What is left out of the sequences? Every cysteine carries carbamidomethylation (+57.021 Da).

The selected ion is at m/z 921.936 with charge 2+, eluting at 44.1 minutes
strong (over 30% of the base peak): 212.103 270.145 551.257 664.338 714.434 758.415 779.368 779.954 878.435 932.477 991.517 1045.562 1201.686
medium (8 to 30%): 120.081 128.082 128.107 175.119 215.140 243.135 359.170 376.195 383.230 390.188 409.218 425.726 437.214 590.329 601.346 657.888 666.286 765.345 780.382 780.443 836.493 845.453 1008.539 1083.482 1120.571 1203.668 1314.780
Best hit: unknown

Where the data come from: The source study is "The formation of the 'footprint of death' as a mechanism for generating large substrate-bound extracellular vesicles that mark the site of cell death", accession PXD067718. The sample under study is from Homo sapiens. Sample conditions: strain: A431; treatment: BH3-mimetic cocktail (ABT-737 plus S63845); dose: 2.5 µM ABT-737, 0.5 µM S63845. Digestion protease: trypsin. Mass spectrometer Orbitrap Eclipse, fragmentation HCD.